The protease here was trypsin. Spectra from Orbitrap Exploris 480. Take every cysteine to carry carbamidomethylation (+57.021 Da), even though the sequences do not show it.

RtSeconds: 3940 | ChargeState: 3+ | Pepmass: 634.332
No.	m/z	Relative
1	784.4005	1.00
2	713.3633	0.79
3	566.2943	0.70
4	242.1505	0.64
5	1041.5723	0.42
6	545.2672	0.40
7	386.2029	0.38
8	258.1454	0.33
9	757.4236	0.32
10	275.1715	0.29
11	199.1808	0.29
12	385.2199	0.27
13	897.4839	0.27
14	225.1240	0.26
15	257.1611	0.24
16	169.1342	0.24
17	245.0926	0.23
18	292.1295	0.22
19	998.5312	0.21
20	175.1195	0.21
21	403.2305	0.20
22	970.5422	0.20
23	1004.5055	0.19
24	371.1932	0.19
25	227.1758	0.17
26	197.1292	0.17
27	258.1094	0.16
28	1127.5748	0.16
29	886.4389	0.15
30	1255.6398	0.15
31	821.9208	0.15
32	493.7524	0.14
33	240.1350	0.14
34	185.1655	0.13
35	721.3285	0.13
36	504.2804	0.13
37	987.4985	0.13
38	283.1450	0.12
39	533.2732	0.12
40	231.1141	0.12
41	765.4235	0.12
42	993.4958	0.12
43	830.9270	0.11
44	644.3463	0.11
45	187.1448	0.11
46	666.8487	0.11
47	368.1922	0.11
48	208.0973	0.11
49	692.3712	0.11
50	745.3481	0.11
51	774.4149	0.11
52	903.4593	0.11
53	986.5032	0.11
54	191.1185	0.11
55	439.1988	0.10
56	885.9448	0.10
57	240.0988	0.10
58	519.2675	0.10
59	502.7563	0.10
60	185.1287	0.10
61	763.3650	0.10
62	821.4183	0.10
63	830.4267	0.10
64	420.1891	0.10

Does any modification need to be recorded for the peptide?
The answer is no.

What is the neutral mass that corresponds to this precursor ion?
1899.974 Da = 3 × (m/z − 1.00728).

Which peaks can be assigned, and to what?
275.1715 -> y2, 403.2305 -> y3, 566.2943 -> y4, 713.3633 -> y5, 784.4005 -> y6, 897.4839 -> y7, 998.5312 -> y8, 1127.5748 -> y9, 1255.6398 -> y10, 692.3712 -> y11++, 830.4267 -> y13++, 242.1505 -> b2, 371.1932 -> b3, 774.4149 -> b6, 903.4593 -> b7, 1004.5055 -> b8, 502.7563 -> b8++, 257.1611 -> y2-H2O, 258.1454 -> y2-NH3, 385.2199 -> y3-H2O, 386.2029 -> y3-NH3, 821.4183 -> y13-H2O++, 885.9448 -> y14-NH3++, 225.1240 -> b2-NH3, 886.4389 -> b7-NH3, 986.5032 -> b8-H2O, 493.7524 -> b8-H2O++, 185.1287 -> internal-LA, 240.0988 -> internal-QE-H2O, 258.1094 -> internal-QE, 292.1295 -> internal-YQ, 420.1891 -> internal-YQQ, 439.1988 -> internal-FYQ, 533.2732 -> internal-QEFK, 821.9208 -> y13-H2O++ isotope, 830.9270 -> y13++ isotope, 987.4985 -> b8-H2O isotope

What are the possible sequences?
{"LQEFKQETLAFYQQK": "near certain, 99%"}

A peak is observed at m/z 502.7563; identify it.
The signal at m/z 502.7563 is annotated b8++: the first 8 residues (LQEFKQET), charge 2+.

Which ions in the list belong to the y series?
y2, y3, y4, y5, y6, y7, y8, y9, y10, y11 and y13.